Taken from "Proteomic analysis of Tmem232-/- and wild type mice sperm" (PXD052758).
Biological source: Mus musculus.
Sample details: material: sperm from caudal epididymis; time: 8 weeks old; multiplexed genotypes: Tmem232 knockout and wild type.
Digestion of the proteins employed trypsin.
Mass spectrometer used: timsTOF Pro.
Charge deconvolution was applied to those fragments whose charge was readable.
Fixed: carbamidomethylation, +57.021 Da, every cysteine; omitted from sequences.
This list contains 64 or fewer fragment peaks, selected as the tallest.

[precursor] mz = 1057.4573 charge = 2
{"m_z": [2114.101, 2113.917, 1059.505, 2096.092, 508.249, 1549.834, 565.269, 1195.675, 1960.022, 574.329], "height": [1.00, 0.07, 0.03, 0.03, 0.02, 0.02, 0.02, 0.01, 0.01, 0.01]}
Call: M(+15.99)EWNYDAQVNAQQWADK picked at isotope +1 (weak, 50%)
Observed mass: 2112.900 Da (M+1 peak)
Marked peaks:
- 1059.505: y9